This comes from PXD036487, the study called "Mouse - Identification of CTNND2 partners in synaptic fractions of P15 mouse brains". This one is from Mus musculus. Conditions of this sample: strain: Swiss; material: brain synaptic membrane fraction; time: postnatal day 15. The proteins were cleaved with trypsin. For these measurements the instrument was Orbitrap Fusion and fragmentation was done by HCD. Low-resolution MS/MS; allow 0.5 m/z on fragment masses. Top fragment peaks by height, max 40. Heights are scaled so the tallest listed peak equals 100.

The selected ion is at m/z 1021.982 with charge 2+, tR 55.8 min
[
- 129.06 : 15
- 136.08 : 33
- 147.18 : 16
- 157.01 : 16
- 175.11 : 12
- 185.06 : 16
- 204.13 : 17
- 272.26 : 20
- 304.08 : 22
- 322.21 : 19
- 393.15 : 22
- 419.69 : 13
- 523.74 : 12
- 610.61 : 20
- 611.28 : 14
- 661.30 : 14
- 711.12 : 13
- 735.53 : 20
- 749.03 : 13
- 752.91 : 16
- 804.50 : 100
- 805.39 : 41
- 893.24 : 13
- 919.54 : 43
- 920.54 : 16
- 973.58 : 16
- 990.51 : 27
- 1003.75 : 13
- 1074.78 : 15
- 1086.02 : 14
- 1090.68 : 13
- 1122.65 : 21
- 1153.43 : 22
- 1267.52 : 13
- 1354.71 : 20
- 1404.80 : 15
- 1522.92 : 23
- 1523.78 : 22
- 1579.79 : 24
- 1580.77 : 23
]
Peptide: ASYAAGPASNYADPYRQLQ
Assignment confidence: confident
Modifications: none | Chemical formula: C90H131N25O30 | Theoretical neutral mass: 2041.9494 Da | Backbone bonds with an ion: 10 of 18 | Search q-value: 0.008 | Organism: Mus musculus | Termini: one end was not made by the enzyme | Order taken from the database: A1-Y3, P7-A8, N10-Y11, P14-L18
Annotation:
[
- 129.06 : 15 y1-H2O
- 136.08 : 33 imm(Y)
- 147.18 : 16 y1
- 157.01 : 16 ?
- 175.11 : 12 ?
- 185.06 : 16 ?
- 204.13 : 17 ?
- 272.26 : 20 ?
- 304.08 : 22 b3-H2O
- 322.21 : 19 b3
- 393.15 : 22 b4
- 419.69 : 13 ?
- 523.74 : 12 ?
- 610.61 : 20 ?
- 611.28 : 14 ?
- 661.30 : 14 a8
- 711.12 : 13 ?
- 735.53 : 20 ?
- 749.03 : 13 ?
- 752.91 : 16 y13-H2O++
- 804.50 : 100 y6
- 805.39 : 41 y6 iso1
- 893.24 : 13 ?
- 919.54 : 43 y7
- 920.54 : 16 y7 iso1
- 973.58 : 16 y8-NH3
- 990.51 : 27 y8
- 1003.75 : 13 ?
- 1074.78 : 15 ?
- 1086.02 : 14 ?
- 1090.68 : 13 ?
- 1122.65 : 21 ?
- 1153.43 : 22 ?
- 1267.52 : 13 y10
- 1354.71 : 20 y11
- 1404.80 : 15 ?
- 1522.92 : 23 y13
- 1523.78 : 22 y13 iso1
- 1579.79 : 24 y14
- 1580.77 : 23 y14 iso1
]